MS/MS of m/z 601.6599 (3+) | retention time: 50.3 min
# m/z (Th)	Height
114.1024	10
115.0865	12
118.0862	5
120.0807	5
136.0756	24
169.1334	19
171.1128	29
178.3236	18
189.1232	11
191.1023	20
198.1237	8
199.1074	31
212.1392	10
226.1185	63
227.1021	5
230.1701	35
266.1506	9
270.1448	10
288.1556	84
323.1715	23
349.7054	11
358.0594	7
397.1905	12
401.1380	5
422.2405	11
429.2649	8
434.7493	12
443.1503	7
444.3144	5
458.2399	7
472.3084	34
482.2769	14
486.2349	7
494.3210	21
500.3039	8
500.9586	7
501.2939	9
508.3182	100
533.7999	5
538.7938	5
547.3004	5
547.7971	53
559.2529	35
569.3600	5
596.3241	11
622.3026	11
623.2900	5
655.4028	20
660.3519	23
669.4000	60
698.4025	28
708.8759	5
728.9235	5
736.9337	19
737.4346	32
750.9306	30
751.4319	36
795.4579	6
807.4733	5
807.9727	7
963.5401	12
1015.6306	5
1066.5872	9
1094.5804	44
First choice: GGK[TMT6plex]PEPPAMPQPVPTA
ID confidence: very strong, 99%
Alternatives: none in contention
Modifications: a TMT 6/10/11-plex tag on K3
Calculated monoisotopic mass: 1801.9599 Da
Error: -1.1 ppm
Explained intensity: 40%
Bonds covered: 11 of 15
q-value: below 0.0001
From protein: Small ribosomal subunit protein uS3 (RPS3, P23396)
Protein positions: 228-243
Matched peaks: 191.1023 [y2] | 230.1701 [intact tag] | 266.1506 [int PPA] | 270.1448 [y3-H2O] | 288.1556 [y3] | 323.1715 [int PQP] | 349.7054 [b5²⁺] | 397.1905 [int PPAM] | 422.2405 [int PQPV] | 444.3144 [a3] | 472.3084 [b3] | 482.2769 [b8²⁺] | 538.7938 [b9-H2O²⁺] | 547.7971 [b9²⁺] | 569.3600 [b4] | 596.3241 [b10²⁺] | 622.3026 [int PPAMPQ] | 623.2900 [int PEPPAM] | 660.3519 [b11²⁺] | 698.4025 [b5] | 708.8759 [b12²⁺] | 795.4579 [b6] | 963.5401 [b8] | 1066.5872 [a9] | 1094.5804 [b9]

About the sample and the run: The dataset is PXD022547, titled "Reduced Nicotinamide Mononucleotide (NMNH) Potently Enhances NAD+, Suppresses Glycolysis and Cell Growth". The sample originates from Homo sapiens. Sample details: material: cultured cells. Digestion was done with trypsin. Acquisition details: instrument Orbitrap Fusion Lumos, fragmentation HCD.